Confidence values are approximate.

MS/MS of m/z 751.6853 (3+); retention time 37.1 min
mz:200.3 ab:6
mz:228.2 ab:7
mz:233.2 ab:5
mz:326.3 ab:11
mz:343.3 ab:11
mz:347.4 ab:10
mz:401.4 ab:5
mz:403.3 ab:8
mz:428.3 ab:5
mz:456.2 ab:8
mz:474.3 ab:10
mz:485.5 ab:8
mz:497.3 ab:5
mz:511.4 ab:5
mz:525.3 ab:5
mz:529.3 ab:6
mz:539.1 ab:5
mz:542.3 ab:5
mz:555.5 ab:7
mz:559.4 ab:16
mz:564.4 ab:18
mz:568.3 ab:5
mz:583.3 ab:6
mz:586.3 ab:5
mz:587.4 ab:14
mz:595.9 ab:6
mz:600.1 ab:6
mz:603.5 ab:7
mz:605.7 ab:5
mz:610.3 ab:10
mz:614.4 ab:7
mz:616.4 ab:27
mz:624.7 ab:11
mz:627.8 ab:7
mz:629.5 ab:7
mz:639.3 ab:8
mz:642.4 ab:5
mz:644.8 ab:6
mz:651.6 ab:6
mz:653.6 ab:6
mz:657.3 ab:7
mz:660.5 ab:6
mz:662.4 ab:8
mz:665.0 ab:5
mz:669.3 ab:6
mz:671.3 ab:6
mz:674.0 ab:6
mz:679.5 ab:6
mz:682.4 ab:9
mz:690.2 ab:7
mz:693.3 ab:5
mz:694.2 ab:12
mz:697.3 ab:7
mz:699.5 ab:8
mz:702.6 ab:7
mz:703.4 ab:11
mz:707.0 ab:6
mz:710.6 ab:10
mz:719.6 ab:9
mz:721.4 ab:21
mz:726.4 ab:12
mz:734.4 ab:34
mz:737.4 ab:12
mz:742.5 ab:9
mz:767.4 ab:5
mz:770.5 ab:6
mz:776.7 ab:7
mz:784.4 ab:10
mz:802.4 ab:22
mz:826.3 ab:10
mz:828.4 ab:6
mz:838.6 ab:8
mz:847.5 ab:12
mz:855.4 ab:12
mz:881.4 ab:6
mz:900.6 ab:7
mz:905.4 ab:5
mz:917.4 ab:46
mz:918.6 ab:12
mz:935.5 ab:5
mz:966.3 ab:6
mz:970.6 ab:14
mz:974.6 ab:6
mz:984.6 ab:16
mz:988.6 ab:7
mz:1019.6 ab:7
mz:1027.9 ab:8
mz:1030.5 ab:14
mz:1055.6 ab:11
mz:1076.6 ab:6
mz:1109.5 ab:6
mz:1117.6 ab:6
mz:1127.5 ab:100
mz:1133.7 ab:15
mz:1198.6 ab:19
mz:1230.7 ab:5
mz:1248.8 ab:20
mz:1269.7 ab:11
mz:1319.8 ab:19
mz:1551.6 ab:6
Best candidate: NLDIGDVGAEAAPIDWGPDGDR
Conf.: secure, 99%
Formula: C96H145N27O36
Theoretical neutral mass: 2252.0346 Da
Mass error: -0.2 ppm
Intensity explained: 40%
Precursor neutral mass: 2252.034 Da
Order not fixed by the main ion series: N1-L2, I4-G8, P18-D19, G20-R22
Interpreted peaks: 200.3 [a2+], 228.2 [b2+], 326.3 [b3-NH3+], 343.3 [b3+], 347.4 [y3+], 542.3 [y5-NH3+], 559.4 [y5+], 610.3 [b6-H2O+], 616.4 [y6+], 726.4 [b15++ or y14-H2O++], 784.4 [b8+], 802.4 [y7+], 855.4 [b9+], 917.4 [y8+], 918.6 [y8+ isotope], 984.6 [b10+], 1030.5 [y9+], 1055.6 [b11+], 1127.5 [y10+], 1198.6 [y11+], 1269.7 [y12+], 1319.8 [b14-NH3+]

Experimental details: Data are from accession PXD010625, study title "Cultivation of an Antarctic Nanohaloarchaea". Recorded for this sample: run type: fraction series; organism: Candidatus Nanohaloarchaeum antarcticus with Halorubrum lacusprofundi (enrichment co-culture); material: cells (whole cell protein extract); extract: SDS-PAGE gel slice, in-gel trypsin digest; fraction: gel slice 95-175 kDa. The peptides result from digestion with trypsin. Source instrument: Orbitrap Fusion Lumos. Expect fragment mass errors of up to 0.5 m/z.